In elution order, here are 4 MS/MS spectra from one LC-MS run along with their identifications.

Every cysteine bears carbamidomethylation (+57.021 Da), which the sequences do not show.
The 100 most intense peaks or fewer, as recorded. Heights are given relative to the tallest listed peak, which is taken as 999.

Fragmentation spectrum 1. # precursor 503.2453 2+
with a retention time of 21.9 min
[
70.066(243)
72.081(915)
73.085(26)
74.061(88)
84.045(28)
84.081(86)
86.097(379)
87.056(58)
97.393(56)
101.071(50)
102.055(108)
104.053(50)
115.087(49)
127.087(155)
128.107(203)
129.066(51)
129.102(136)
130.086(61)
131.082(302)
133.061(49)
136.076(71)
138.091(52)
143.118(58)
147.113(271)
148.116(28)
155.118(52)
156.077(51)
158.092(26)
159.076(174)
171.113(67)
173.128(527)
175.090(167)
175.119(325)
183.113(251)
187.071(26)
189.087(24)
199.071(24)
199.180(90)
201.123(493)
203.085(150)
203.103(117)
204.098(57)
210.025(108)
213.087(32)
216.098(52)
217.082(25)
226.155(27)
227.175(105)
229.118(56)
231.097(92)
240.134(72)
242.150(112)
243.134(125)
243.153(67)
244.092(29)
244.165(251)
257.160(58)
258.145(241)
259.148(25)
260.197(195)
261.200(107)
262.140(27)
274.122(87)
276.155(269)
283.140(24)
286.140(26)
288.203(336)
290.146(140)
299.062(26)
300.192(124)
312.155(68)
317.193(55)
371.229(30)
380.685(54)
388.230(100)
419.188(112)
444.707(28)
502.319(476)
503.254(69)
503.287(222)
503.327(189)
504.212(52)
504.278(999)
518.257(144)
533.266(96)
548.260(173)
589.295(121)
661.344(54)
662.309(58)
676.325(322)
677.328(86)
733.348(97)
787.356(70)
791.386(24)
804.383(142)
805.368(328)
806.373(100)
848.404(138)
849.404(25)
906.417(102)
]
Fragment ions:
y(1) +R: 175.119
y(2) +D: 290.146
y(3) +E: 419.188
y(4) +V: 518.257
y(5) +A: 589.295
y(6) +S: 676.325
y(7) +E: 805.368
y(8) +T: 906.417
b(2) +VT: 201.123
y(1)-NH3: 158.092
y(7)-H2O: 787.356
y(8)-H2O(2+): 444.707
b(2)-H2O: 183.113
b(3)-H2O: 312.155
a(2): 173.128
internal SAV-H2O: 240.134
internal SAV: 258.145
imm. V: 72.081
imm. T: 74.061
imm. E-H2O: 84.045
imm. E: 102.055
imm. V+i: 73.085
internal SAV+i: 259.148
y(6)+i: 677.328
y(7)+i: 806.373
Top candidate: VTESAVEDR - 0.99
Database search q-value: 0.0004; Protein: Nucleoside phosphorylase domain-containing protein (PLOB_00043997, A0ABN8PIE5)

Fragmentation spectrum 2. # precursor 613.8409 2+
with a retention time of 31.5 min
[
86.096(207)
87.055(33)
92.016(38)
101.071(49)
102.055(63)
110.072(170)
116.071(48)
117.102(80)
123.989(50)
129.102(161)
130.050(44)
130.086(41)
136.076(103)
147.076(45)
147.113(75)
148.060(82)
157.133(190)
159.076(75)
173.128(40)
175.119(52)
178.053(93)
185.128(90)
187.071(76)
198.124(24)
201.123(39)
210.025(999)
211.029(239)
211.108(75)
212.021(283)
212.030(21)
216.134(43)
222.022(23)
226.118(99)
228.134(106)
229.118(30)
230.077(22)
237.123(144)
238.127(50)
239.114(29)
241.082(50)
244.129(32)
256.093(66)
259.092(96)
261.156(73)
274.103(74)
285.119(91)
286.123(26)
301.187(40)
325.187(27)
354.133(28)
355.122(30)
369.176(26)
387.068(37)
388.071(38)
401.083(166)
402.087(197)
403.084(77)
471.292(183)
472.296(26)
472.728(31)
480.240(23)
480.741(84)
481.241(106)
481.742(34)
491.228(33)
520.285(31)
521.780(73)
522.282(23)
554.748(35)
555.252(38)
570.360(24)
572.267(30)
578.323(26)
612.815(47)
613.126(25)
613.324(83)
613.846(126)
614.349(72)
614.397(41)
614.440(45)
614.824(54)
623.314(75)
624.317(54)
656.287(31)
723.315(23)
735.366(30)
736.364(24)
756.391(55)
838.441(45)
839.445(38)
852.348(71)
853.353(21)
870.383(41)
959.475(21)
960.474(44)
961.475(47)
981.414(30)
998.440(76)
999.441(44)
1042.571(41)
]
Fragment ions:
y(1) +K: 147.113
y(2) +N: 261.156
y(4) +PL: 471.292
y(5) +V: 570.360
y(9)(2+): 521.780
y(10)(2+) +L: 578.323
b(2) +AL: 185.128
b(7): 756.391
y(1)-H2O: 129.102
y(1)-NH3: 130.086
y(2)-NH3: 244.129
a(2): 157.133
imm. L/I: 86.096
imm. N: 87.055
y(4)+i: 472.296
y(9)(2+)+i: 522.282
Top candidate: ALNDDKVPLNK - 0.99
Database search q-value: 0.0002

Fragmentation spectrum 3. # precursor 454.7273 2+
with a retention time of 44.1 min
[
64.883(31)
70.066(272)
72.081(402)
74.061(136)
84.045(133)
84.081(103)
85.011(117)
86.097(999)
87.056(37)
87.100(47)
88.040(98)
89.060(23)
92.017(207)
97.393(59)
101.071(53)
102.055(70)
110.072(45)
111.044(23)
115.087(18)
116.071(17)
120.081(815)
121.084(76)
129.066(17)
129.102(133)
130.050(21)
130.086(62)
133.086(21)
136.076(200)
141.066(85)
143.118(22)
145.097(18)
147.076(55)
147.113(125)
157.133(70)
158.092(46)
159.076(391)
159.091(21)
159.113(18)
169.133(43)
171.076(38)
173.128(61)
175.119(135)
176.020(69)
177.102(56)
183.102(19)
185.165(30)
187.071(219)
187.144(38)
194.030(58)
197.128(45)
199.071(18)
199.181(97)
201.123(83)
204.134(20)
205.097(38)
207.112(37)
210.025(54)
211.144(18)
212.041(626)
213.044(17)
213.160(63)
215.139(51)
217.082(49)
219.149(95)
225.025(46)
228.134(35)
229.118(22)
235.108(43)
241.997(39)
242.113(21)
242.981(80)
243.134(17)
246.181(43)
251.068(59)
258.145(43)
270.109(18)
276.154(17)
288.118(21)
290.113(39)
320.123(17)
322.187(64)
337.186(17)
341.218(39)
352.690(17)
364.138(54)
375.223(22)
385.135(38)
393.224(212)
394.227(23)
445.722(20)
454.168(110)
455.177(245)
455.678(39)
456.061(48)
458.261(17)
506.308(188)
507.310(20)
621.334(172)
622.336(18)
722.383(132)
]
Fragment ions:
y(1) +R: 175.119
y(2) +F: 322.187
y(3) +A: 393.224
y(4) +I: 506.308
y(5) +D: 621.334
y(6) +T: 722.383
b(2) +DA: 187.071
b(3) +T: 288.118
y(1)-NH3: 158.092
y(6)-H2O(2+): 352.690
b(3)-H2O: 270.109
b(4)-H2O: 385.135
a(1): 88.040
a(2): 159.076
p-H2O(2+): 445.722
internal TD-H2O: 199.071
internal DI-CO: 201.123
internal TD: 217.082
internal DI: 229.118
imm. T: 74.061
imm. L/I: 86.097
imm. F: 120.081
imm. L/I+i: 87.100
imm. F+i: 121.084
y(3)+i: 394.227
y(4)+i: 507.310
y(5)+i: 622.336
Top candidate: DATDIAFR - 0.99
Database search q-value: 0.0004; Protein: C-type lectin domain-containing protein (PLOB_00002768, A0ABN8N8H6)

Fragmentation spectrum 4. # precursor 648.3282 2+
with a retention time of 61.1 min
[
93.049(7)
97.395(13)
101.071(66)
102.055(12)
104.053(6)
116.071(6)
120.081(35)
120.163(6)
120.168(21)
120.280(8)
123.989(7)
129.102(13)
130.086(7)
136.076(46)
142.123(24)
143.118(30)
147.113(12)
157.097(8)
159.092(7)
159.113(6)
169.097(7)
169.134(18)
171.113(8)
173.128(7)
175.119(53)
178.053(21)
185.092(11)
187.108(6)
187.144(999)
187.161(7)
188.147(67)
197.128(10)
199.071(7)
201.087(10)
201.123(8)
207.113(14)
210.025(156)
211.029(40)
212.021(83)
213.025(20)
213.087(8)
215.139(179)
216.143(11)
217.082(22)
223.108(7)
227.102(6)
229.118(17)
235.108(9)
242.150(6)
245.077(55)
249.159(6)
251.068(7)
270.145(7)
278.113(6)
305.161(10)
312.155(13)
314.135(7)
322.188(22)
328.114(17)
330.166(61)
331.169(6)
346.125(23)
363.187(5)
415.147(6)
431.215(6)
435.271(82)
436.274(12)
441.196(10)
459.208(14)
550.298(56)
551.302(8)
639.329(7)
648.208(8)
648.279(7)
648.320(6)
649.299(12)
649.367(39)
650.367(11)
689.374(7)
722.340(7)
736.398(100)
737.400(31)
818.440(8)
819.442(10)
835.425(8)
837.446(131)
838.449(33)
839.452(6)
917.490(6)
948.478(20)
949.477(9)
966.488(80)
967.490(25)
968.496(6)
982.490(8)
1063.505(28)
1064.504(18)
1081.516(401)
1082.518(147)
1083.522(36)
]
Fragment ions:
y(1) +R: 175.119
y(2) +F: 322.188
y(3) +L: 435.271
y(4) +D: 550.298
y(6) +SV: 736.398
y(7) +T: 837.446
y(8) +E: 966.488
y(9) +D: 1081.516
b(2) +TI: 215.139
b(3) +D: 330.166
b(4) +E: 459.208
y(2)-NH3: 305.161
y(7)-H2O: 819.442
y(8)-H2O: 948.478
y(9)-H2O: 1063.505
b(2)-H2O: 197.128
b(3)-H2O: 312.155
b(4)-H2O: 441.196
a(2): 187.144
a(4): 431.215
internal SV-CO: 159.113
internal SV-H2O: 169.097
internal SV: 187.108
internal ID-CO: 201.123
internal DE-CO: 217.082
internal ID: 229.118
internal DE: 245.077
internal DET-H2O: 328.114
internal DET: 346.125
imm. E: 102.055
imm. F: 120.081
a(2)+i: 188.147
b(2)+i: 216.143
b(3)+i: 331.169
y(3)+i: 436.274
y(4)+i: 551.302
y(6)+i: 737.400
y(7)+i: 838.449
y(7)+2i: 839.452
y(8)-H2O+i: 949.477
y(8)+i: 967.490
y(8)+2i: 968.496
y(9)-H2O+i: 1064.504
y(9)+i: 1082.518
y(9)+2i: 1083.522
Top candidate: TIDETSVDLFR - 0.99
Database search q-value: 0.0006; Protein: 17-beta-hydroxysteroid dehydrogenase 14 (PLOB_00006510, A0ABN8N8V4)

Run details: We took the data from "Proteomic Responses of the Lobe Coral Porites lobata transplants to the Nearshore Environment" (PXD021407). The sample was obtained from Porites lobata. Sample details: material: coral fragment; extract: host S9 post-mitochondrial protein fraction, tryptic digest. Enzymatic digestion was performed using trypsin. Note that the data were acquired on Q Exactive with HCD fragmentation.